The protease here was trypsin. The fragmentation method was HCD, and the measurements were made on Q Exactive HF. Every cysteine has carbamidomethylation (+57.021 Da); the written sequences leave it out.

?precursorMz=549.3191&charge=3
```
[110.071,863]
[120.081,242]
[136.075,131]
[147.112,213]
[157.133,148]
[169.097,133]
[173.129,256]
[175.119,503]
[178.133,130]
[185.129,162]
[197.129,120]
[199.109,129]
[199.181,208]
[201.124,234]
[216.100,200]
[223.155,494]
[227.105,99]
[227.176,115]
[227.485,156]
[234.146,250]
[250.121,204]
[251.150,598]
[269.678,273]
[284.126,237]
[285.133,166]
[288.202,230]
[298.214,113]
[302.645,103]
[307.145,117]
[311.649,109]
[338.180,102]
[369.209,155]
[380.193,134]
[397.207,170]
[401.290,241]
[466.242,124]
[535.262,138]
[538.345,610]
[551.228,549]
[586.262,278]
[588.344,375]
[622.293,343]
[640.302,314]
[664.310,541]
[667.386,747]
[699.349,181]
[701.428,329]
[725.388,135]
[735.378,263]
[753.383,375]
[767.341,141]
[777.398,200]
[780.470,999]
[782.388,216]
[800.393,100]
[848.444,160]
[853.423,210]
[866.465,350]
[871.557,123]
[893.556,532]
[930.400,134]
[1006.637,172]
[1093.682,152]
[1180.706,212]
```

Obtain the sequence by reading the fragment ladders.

The precursor's neutral mass is 1644.935 Da, given m/z 549.3191 and charge 3+.

y ladder, read from the C-terminal end, beginning with water plus a proton (19.018):
y1 175.119: +156.101 = R
y2 288.202: +113.083 = L/I
y3 401.290: +113.088 = L/I
y4 538.345: +137.055 = H
y5 667.386: +129.041 = E
y6 780.470: +113.084 = L/I
y7 893.556: +113.086 = L/I
y8 1006.637: +113.081 = L/I
y9 1093.682: +87.045 = S
y10 1180.706: +87.024 = S
Final y -> MH+: 465.24 = an unread stretch

Stepping through the b ions from the N-terminus, beginning from a proton (1.007):
b2 251.150: +250.143 = a mass that would fit H + L/I
b3 338.180: +87.030 = S
b4 466.242: +128.062 = Q
b6 640.302: +174.060 = a mass that would fit S + S
b7 753.383: +113.081 = L/I
b8 866.465: +113.082 = L/I

Putting the steps together: <250.143>SQSSLLLEHLLR. This is not a full sequence. Leu and Ile weigh the same, so both are written L.

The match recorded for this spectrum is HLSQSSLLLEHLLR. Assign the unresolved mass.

The gap of 250.143 is HL, calculated 250.143.
The peptide's calculated mass is 1644.931 Da.

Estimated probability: 0.99
Assigned peaks:
- 175.12: y1
- 288.20: y2
- 401.29: y3
- 538.35: y4
- 269.68: y4 2+
- 667.39: y5
- 780.47: y6
- 893.56: y7
- 1006.64: y8
- 1093.68: y9
- 1180.71: y10
- 251.15: b2
- 338.18: b3
- 466.24: b4
- 640.30: b6
- 753.38: b7
- 866.47: b8
- 535.26: b5-H2O
- 622.29: b6-H2O
- 311.65: b6-H2O 2+
- 735.38: b7-H2O
- 223.16: a2
- 725.39: a7
- 173.13: internal-LS-CO
- 199.18: internal-LL-CO
- 201.12: internal-LS
- 227.18: internal-LL
- 380.19: internal-LEH
- 110.07: H immonium
Further peaks fit a co-eluting peptide: FHTEALTALLSDDSK (3+), giving y1 147.11, y2 234.15, b2 285.13, y5 551.23, b5 586.26, y6 664.31, b6 699.35, y7 777.40, b7 800.39